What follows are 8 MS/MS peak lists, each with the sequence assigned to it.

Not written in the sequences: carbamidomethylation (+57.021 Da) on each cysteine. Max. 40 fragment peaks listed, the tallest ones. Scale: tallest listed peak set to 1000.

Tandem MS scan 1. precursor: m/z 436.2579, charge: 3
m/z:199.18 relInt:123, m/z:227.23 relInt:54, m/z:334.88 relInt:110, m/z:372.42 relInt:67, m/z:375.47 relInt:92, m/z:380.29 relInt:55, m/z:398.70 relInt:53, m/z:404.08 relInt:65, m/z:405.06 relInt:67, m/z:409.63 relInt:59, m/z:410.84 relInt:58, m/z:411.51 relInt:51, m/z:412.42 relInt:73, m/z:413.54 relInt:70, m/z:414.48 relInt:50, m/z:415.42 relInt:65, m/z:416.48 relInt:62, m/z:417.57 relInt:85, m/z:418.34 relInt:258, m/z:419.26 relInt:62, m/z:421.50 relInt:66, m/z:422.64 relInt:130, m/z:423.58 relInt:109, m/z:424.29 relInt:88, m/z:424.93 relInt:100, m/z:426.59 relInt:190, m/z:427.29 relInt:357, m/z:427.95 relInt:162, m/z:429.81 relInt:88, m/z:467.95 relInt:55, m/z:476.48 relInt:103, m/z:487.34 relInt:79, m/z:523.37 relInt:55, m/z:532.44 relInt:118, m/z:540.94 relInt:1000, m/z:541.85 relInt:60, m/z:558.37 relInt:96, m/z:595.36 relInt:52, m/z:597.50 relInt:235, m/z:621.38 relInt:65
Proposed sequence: IIKEHQAAIQR
Probability correct: 0.99
Also possible: none close
Annotated peaks:
m/z:199.18 relInt:123 label:a2, m/z:227.23 relInt:54 label:b2, m/z:334.88 relInt:110 label:?, m/z:372.42 relInt:67 label:?, m/z:375.47 relInt:92 label:b6 2+, m/z:380.29 relInt:55 label:?, m/z:398.70 relInt:53 label:?, m/z:404.08 relInt:65 label:?, m/z:405.06 relInt:67 label:?, m/z:409.63 relInt:59 label:?, m/z:410.84 relInt:58 label:?, m/z:411.51 relInt:51 label:?, m/z:412.42 relInt:73 label:y7 2+, m/z:413.54 relInt:70 label:?, m/z:414.48 relInt:50 label:?, m/z:415.42 relInt:65 label:?, m/z:416.48 relInt:62 label:?, m/z:417.57 relInt:85 label:?, m/z:418.34 relInt:258 label:?, m/z:419.26 relInt:62 label:?, m/z:421.50 relInt:66 label:?, m/z:422.64 relInt:130 label:?, m/z:423.58 relInt:109 label:?, m/z:424.29 relInt:88 label:?, m/z:424.93 relInt:100 label:?, m/z:426.59 relInt:190 label:?, m/z:427.29 relInt:357 label:?, m/z:427.95 relInt:162 label:?, m/z:429.81 relInt:88 label:?, m/z:467.95 relInt:55 label:?, m/z:476.48 relInt:103 label:?, m/z:487.34 relInt:79 label:y4, m/z:523.37 relInt:55 label:?, m/z:532.44 relInt:118 label:?, m/z:540.94 relInt:1000 label:y9 2+, m/z:541.85 relInt:60 label:?, m/z:558.37 relInt:96 label:y5, m/z:595.36 relInt:52 label:?, m/z:597.50 relInt:235 label:y10 2+, m/z:621.38 relInt:65 label:b5

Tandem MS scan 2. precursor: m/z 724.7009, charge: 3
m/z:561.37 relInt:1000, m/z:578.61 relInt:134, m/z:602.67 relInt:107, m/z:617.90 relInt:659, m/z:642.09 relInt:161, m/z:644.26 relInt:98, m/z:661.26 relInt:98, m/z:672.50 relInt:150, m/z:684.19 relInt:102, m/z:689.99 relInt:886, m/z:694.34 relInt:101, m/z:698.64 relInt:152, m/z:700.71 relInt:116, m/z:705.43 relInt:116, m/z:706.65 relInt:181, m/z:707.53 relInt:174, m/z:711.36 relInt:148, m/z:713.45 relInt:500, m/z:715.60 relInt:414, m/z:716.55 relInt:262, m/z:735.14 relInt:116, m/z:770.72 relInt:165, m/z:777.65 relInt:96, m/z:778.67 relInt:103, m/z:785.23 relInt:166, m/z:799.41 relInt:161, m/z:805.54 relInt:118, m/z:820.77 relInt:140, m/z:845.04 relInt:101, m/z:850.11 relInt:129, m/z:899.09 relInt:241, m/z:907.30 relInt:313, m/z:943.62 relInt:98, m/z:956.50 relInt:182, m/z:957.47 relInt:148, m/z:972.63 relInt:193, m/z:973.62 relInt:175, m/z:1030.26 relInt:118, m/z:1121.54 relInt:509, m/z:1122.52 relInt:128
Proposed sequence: NNMNTETLVPDELRGDLIK
Probability correct: 0.90
Also possible: none close
Annotated peaks:
m/z:561.37 relInt:1000 label:?, m/z:578.61 relInt:134 label:y10 2+, m/z:602.67 relInt:107 label:?, m/z:617.90 relInt:659 label:?, m/z:642.09 relInt:161 label:?, m/z:644.26 relInt:98 label:?, m/z:661.26 relInt:98 label:?, m/z:672.50 relInt:150 label:?, m/z:684.19 relInt:102 label:?, m/z:689.99 relInt:886 label:?, m/z:694.34 relInt:101 label:?, m/z:698.64 relInt:152 label:?, m/z:700.71 relInt:116 label:?, m/z:705.43 relInt:116 label:?, m/z:706.65 relInt:181 label:?, m/z:707.53 relInt:174 label:?, m/z:711.36 relInt:148 label:?, m/z:713.45 relInt:500 label:?, m/z:715.60 relInt:414 label:?, m/z:716.55 relInt:262 label:?, m/z:735.14 relInt:116 label:y13 2+, m/z:770.72 relInt:165 label:?, m/z:777.65 relInt:96 label:?, m/z:778.67 relInt:103 label:?, m/z:785.23 relInt:166 label:?, m/z:799.41 relInt:161 label:y14 2+, m/z:805.54 relInt:118 label:b14-H2O 2+ or b7, m/z:820.77 relInt:140 label:?, m/z:845.04 relInt:101 label:?, m/z:850.11 relInt:129 label:y15 2+, m/z:899.09 relInt:241 label:?, m/z:907.30 relInt:313 label:y16 2+, m/z:943.62 relInt:98 label:y8, m/z:956.50 relInt:182 label:?, m/z:957.47 relInt:148 label:?, m/z:972.63 relInt:193 label:y17 2+, m/z:973.62 relInt:175 label:?, m/z:1030.26 relInt:118 label:?, m/z:1121.54 relInt:509 label:?, m/z:1122.52 relInt:128 label:?

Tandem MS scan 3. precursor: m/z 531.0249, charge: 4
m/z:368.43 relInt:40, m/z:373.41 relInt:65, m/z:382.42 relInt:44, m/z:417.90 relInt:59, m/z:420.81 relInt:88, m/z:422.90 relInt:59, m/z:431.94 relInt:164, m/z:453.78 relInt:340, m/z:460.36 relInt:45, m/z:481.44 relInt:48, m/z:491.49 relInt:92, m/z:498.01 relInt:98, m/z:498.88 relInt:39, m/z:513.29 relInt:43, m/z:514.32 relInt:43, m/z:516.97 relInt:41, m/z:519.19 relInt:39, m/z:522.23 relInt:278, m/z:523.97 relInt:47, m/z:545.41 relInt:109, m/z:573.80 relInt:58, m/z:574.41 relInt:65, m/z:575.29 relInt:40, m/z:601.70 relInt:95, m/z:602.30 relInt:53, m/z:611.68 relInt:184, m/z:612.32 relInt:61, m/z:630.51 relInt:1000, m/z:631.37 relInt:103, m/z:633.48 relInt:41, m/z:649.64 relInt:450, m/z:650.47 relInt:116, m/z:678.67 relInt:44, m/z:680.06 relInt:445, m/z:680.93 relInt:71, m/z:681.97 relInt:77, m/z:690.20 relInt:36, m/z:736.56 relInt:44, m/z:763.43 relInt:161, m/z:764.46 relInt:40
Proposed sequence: AKFDSTLVGLQDALDDEKR
Probability correct: 0.90
Also possible: none close
Annotated peaks:
m/z:368.43 relInt:40 label:?, m/z:373.41 relInt:65 label:?, m/z:382.42 relInt:44 label:?, m/z:417.90 relInt:59 label:?, m/z:420.81 relInt:88 label:y11 3+, m/z:422.90 relInt:59 label:?, m/z:431.94 relInt:164 label:b8 2+, m/z:453.78 relInt:340 label:y12 3+, m/z:460.36 relInt:45 label:b9 2+, m/z:481.44 relInt:48 label:?, m/z:491.49 relInt:92 label:y13 3+, m/z:498.01 relInt:98 label:?, m/z:498.88 relInt:39 label:?, m/z:513.29 relInt:43 label:?, m/z:514.32 relInt:43 label:?, m/z:516.97 relInt:41 label:b10 2+, m/z:519.19 relInt:39 label:?, m/z:522.23 relInt:278 label:?, m/z:523.97 relInt:47 label:?, m/z:545.41 relInt:109 label:y9 2+, m/z:573.80 relInt:58 label:?, m/z:574.41 relInt:65 label:?, m/z:575.29 relInt:40 label:?, m/z:601.70 relInt:95 label:y10 2+, m/z:602.30 relInt:53 label:?, m/z:611.68 relInt:184 label:?, m/z:612.32 relInt:61 label:?, m/z:630.51 relInt:1000 label:y11 2+, m/z:631.37 relInt:103 label:?, m/z:633.48 relInt:41 label:?, m/z:649.64 relInt:450 label:b18 3+, m/z:650.47 relInt:116 label:?, m/z:678.67 relInt:44 label:?, m/z:680.06 relInt:445 label:y12 2+, m/z:680.93 relInt:71 label:?, m/z:681.97 relInt:77 label:?, m/z:690.20 relInt:36 label:?, m/z:736.56 relInt:44 label:y13 2+, m/z:763.43 relInt:161 label:b7, m/z:764.46 relInt:40 label:b7 13C

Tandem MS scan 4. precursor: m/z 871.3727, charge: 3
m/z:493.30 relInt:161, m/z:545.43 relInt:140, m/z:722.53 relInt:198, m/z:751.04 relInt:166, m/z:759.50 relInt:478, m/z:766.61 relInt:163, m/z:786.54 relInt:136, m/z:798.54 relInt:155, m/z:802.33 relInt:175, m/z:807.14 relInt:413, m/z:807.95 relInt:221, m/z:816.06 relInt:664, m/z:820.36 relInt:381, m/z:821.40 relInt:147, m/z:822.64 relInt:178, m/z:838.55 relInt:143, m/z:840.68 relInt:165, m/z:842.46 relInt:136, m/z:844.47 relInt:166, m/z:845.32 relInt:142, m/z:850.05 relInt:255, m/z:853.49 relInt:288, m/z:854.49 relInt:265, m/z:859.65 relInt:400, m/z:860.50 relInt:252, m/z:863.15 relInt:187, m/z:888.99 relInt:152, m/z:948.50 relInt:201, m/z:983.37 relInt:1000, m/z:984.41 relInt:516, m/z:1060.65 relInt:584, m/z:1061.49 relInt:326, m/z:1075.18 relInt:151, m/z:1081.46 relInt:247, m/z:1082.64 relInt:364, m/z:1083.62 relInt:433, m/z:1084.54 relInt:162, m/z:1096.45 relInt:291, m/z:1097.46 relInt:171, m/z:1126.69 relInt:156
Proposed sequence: NQHIPQYCGSCWGM(ox)GSTSALADR
Probability correct: 0.90
Also possible: none close
Annotated peaks:
m/z:493.30 relInt:161 label:b4, m/z:545.43 relInt:140 label:y5, m/z:722.53 relInt:198 label:?, m/z:751.04 relInt:166 label:?, m/z:759.50 relInt:478 label:?, m/z:766.61 relInt:163 label:b12 2+, m/z:786.54 relInt:136 label:?, m/z:798.54 relInt:155 label:?, m/z:802.33 relInt:175 label:y8-H2O, m/z:807.14 relInt:413 label:?, m/z:807.95 relInt:221 label:?, m/z:816.06 relInt:664 label:?, m/z:820.36 relInt:381 label:y8, m/z:821.40 relInt:147 label:y8 13C, m/z:822.64 relInt:178 label:?, m/z:838.55 relInt:143 label:?, m/z:840.68 relInt:165 label:?, m/z:842.46 relInt:136 label:?, m/z:844.47 relInt:166 label:?, m/z:845.32 relInt:142 label:?, m/z:850.05 relInt:255 label:?, m/z:853.49 relInt:288 label:?, m/z:854.49 relInt:265 label:?, m/z:859.65 relInt:400 label:?, m/z:860.50 relInt:252 label:?, m/z:863.15 relInt:187 label:?, m/z:888.99 relInt:152 label:?, m/z:948.50 relInt:201 label:?, m/z:983.37 relInt:1000 label:?, m/z:984.41 relInt:516 label:?, m/z:1060.65 relInt:584 label:y19 2+, m/z:1061.49 relInt:326 label:?, m/z:1075.18 relInt:151 label:?, m/z:1081.46 relInt:247 label:y11, m/z:1082.64 relInt:364 label:?, m/z:1083.62 relInt:433 label:?, m/z:1084.54 relInt:162 label:?, m/z:1096.45 relInt:291 label:?, m/z:1097.46 relInt:171 label:?, m/z:1126.69 relInt:156 label:b20 2+

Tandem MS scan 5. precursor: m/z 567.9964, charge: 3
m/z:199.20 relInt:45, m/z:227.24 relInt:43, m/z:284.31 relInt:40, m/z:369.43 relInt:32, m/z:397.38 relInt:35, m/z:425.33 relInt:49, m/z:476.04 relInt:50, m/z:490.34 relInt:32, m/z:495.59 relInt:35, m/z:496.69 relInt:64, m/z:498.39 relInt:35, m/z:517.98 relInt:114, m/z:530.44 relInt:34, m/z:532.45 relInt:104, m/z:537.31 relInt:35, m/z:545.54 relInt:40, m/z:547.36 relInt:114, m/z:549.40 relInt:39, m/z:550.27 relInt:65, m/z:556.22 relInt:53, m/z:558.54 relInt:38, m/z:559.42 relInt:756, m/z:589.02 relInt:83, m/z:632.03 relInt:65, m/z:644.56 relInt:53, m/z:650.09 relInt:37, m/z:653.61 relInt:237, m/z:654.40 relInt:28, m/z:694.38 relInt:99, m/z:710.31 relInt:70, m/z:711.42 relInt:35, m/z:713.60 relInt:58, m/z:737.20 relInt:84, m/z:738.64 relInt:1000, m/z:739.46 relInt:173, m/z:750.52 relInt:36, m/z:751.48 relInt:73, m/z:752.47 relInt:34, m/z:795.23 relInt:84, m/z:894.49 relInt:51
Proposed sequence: ILGIELAPLHIPMER
Probability correct: 0.99
Also possible: none close
Annotated peaks:
m/z:199.20 relInt:45 label:?, m/z:227.24 relInt:43 label:b2, m/z:284.31 relInt:40 label:b3, m/z:369.43 relInt:32 label:?, m/z:397.38 relInt:35 label:b4, m/z:425.33 relInt:49 label:?, m/z:476.04 relInt:50 label:?, m/z:490.34 relInt:32 label:?, m/z:495.59 relInt:35 label:?, m/z:496.69 relInt:64 label:?, m/z:498.39 relInt:35 label:?, m/z:517.98 relInt:114 label:?, m/z:530.44 relInt:34 label:?, m/z:532.45 relInt:104 label:y4 or y9 2+, m/z:537.31 relInt:35 label:?, m/z:545.54 relInt:40 label:?, m/z:547.36 relInt:114 label:?, m/z:549.40 relInt:39 label:?, m/z:550.27 relInt:65 label:?, m/z:556.22 relInt:53 label:?, m/z:558.54 relInt:38 label:?, m/z:559.42 relInt:756 label:?, m/z:589.02 relInt:83 label:y10 2+, m/z:632.03 relInt:65 label:?, m/z:644.56 relInt:53 label:?, m/z:650.09 relInt:37 label:?, m/z:653.61 relInt:237 label:y11 2+, m/z:654.40 relInt:28 label:?, m/z:694.38 relInt:99 label:?, m/z:710.31 relInt:70 label:?, m/z:711.42 relInt:35 label:?, m/z:713.60 relInt:58 label:?, m/z:737.20 relInt:84 label:?, m/z:738.64 relInt:1000 label:y13 2+, m/z:739.46 relInt:173 label:?, m/z:750.52 relInt:36 label:?, m/z:751.48 relInt:73 label:?, m/z:752.47 relInt:34 label:?, m/z:795.23 relInt:84 label:y14 2+, m/z:894.49 relInt:51 label:?

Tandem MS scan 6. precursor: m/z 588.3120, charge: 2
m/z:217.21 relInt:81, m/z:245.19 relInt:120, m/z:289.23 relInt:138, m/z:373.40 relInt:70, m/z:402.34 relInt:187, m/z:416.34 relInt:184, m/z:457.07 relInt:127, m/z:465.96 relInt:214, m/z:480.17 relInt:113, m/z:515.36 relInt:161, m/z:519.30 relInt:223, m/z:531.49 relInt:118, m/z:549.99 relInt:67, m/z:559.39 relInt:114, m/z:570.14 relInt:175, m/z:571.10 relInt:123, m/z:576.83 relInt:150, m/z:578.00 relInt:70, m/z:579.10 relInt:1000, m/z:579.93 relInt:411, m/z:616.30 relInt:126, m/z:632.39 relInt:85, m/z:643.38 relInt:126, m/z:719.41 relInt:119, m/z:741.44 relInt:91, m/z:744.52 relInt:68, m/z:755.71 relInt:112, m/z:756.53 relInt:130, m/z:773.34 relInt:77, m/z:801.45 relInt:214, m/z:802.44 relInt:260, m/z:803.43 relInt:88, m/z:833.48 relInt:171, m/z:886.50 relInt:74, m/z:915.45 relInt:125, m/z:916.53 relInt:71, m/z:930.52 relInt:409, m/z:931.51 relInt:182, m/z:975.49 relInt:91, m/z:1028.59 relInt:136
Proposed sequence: LSAANSITWGR
Probability correct: 0.98
Also possible: none close
Annotated peaks:
m/z:217.21 relInt:81 label:?, m/z:245.19 relInt:120 label:?, m/z:289.23 relInt:138 label:?, m/z:373.40 relInt:70 label:?, m/z:402.34 relInt:187 label:?, m/z:416.34 relInt:184 label:?, m/z:457.07 relInt:127 label:b5, m/z:465.96 relInt:214 label:?, m/z:480.17 relInt:113 label:?, m/z:515.36 relInt:161 label:?, m/z:519.30 relInt:223 label:y4, m/z:531.49 relInt:118 label:?, m/z:549.99 relInt:67 label:?, m/z:559.39 relInt:114 label:?, m/z:570.14 relInt:175 label:?, m/z:571.10 relInt:123 label:?, m/z:576.83 relInt:150 label:?, m/z:578.00 relInt:70 label:?, m/z:579.10 relInt:1000 label:prec-H2O 2+, m/z:579.93 relInt:411 label:?, m/z:616.30 relInt:126 label:?, m/z:632.39 relInt:85 label:y5, m/z:643.38 relInt:126 label:?, m/z:719.41 relInt:119 label:y6, m/z:741.44 relInt:91 label:b8-NH3, m/z:744.52 relInt:68 label:?, m/z:755.71 relInt:112 label:?, m/z:756.53 relInt:130 label:?, m/z:773.34 relInt:77 label:?, m/z:801.45 relInt:214 label:?, m/z:802.44 relInt:260 label:?, m/z:803.43 relInt:88 label:?, m/z:833.48 relInt:171 label:y7, m/z:886.50 relInt:74 label:y8-H2O, m/z:915.45 relInt:125 label:?, m/z:916.53 relInt:71 label:?, m/z:930.52 relInt:409 label:?, m/z:931.51 relInt:182 label:?, m/z:975.49 relInt:91 label:y9, m/z:1028.59 relInt:136 label:?

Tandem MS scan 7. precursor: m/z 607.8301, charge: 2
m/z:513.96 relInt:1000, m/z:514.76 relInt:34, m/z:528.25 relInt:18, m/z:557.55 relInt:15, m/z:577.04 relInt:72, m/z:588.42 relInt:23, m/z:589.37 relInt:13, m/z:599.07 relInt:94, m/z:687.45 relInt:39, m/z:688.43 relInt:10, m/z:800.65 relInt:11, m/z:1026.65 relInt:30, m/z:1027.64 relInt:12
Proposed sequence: TSPEIVNWLR
Probability correct: 0.99
Also possible: none close
Annotated peaks:
m/z:513.96 relInt:1000 label:y8 2+, m/z:514.76 relInt:34 label:?, m/z:528.25 relInt:18 label:b5, m/z:557.55 relInt:15 label:?, m/z:577.04 relInt:72 label:?, m/z:588.42 relInt:23 label:y4, m/z:589.37 relInt:13 label:?, m/z:599.07 relInt:94 label:prec-H2O 2+, m/z:687.45 relInt:39 label:y5, m/z:688.43 relInt:10 label:y5 13C, m/z:800.65 relInt:11 label:?, m/z:1026.65 relInt:30 label:y8, m/z:1027.64 relInt:12 label:y8 13C

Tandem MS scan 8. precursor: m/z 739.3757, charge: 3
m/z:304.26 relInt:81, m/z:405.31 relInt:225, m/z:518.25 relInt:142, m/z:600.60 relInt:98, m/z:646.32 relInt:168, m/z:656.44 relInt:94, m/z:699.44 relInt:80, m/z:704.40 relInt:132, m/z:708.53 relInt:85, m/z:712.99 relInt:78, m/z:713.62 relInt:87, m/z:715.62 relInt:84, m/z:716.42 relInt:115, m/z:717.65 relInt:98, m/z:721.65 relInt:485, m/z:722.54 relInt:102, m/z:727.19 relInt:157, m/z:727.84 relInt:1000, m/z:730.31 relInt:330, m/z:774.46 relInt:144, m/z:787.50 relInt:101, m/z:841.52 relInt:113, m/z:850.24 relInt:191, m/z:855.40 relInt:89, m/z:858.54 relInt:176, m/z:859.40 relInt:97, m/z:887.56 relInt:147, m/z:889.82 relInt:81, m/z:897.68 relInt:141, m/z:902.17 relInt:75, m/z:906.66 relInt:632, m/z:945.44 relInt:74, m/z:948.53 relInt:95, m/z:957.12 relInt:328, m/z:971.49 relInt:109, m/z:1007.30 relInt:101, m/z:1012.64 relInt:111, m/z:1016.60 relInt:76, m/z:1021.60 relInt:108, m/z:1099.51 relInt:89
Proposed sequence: QSGSEQVAALQTELQQLTER
Probability correct: 0.99
Also possible: none close
Annotated peaks:
m/z:304.26 relInt:81 label:y2, m/z:405.31 relInt:225 label:y3, m/z:518.25 relInt:142 label:y4, m/z:600.60 relInt:98 label:?, m/z:646.32 relInt:168 label:y5, m/z:656.44 relInt:94 label:b13-H2O 2+, m/z:699.44 relInt:80 label:b7-NH3, m/z:704.40 relInt:132 label:?, m/z:708.53 relInt:85 label:?, m/z:712.99 relInt:78 label:b14-H2O 2+, m/z:713.62 relInt:87 label:?, m/z:715.62 relInt:84 label:y12 2+, m/z:716.42 relInt:115 label:b7, m/z:717.65 relInt:98 label:?, m/z:721.65 relInt:485 label:b14 2+, m/z:722.54 relInt:102 label:?, m/z:727.19 relInt:157 label:?, m/z:727.84 relInt:1000 label:?, m/z:730.31 relInt:330 label:?, m/z:774.46 relInt:144 label:y6, m/z:787.50 relInt:101 label:b8, m/z:841.52 relInt:113 label:?, m/z:850.24 relInt:191 label:b16 2+, m/z:855.40 relInt:89 label:?, m/z:858.54 relInt:176 label:b9, m/z:859.40 relInt:97 label:b9 13C, m/z:887.56 relInt:147 label:y7, m/z:889.82 relInt:81 label:?, m/z:897.68 relInt:141 label:b17-H2O 2+, m/z:902.17 relInt:75 label:?, m/z:906.66 relInt:632 label:b17 2+, m/z:945.44 relInt:74 label:?, m/z:948.53 relInt:95 label:?, m/z:957.12 relInt:328 label:b18 2+, m/z:971.49 relInt:109 label:b10, m/z:1007.30 relInt:101 label:?, m/z:1012.64 relInt:111 label:b19-H2O 2+, m/z:1016.60 relInt:76 label:y8, m/z:1021.60 relInt:108 label:b19 2+, m/z:1099.51 relInt:89 label:b11

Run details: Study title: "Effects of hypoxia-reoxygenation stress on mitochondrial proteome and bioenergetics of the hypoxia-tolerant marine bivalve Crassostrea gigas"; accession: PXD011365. Taxon: Magallana gigas. Protein digestion was performed with trypsin. Low-resolution MS/MS; allow 0.5 m/z on fragment masses.